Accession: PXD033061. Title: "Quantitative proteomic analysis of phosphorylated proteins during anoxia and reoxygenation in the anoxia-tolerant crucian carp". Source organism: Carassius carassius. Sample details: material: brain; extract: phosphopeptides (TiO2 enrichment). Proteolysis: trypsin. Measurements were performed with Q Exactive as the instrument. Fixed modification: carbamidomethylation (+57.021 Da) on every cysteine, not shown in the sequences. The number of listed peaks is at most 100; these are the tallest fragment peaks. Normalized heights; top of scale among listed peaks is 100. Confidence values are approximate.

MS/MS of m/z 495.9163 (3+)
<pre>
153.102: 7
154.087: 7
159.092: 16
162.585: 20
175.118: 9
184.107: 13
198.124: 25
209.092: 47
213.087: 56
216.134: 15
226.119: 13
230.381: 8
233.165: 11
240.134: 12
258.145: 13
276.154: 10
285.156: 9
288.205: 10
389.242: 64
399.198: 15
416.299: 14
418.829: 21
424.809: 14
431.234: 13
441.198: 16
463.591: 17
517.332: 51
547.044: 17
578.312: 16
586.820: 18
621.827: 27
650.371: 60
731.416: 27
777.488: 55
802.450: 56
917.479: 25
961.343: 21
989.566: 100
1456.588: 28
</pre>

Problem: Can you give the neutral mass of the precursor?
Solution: The neutral mass is 1484.727 Da, from (m/z − 1.00728) × 3.

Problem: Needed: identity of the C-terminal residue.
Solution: K, lysine.

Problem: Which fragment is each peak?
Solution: y2 = 276.154, y3 = 389.242, y4 = 517.332, y6 = 777.488, y8 = 989.566, b2 = 216.134, y2-H2O = 258.145, y10-H3PO4(2+) = 586.820, b2-H2O = 198.124, b3-H3PO4 = 285.156, b4-H3PO4 = 399.198

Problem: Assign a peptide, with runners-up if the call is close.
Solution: SKS[Phospho]NPDFLKIEK
Confidence: strong

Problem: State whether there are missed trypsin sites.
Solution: Yes, 2; the enzyme did not cut after K2 and K9.

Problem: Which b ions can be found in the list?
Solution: b2.

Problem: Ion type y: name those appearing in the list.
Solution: y2, y3, y4, y6 and y8.